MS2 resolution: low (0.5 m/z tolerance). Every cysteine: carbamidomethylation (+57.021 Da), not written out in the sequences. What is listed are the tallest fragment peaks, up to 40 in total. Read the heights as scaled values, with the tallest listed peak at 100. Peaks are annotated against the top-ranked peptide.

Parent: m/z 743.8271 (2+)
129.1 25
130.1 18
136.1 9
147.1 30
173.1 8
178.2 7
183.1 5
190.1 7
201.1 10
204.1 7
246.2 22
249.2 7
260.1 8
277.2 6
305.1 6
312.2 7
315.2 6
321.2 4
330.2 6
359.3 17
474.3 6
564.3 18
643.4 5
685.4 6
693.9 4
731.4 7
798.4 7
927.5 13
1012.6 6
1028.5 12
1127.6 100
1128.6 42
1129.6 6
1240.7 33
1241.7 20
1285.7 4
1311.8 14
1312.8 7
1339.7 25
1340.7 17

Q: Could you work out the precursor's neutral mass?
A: 1485.640 Da. Working: subtract the proton mass 1.00728 from the m/z, then multiply by 2.

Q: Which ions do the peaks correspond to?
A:
129.1 y1-H2O
147.1 y1
246.2 b2
564.3 y9++
685.4 y5
798.4 y6
1012.6 y8
1028.5 b9-NH3
1127.6 y9
1241.7 y10

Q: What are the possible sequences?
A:
* MNNDITIKDT[Phospho]NK: 0.95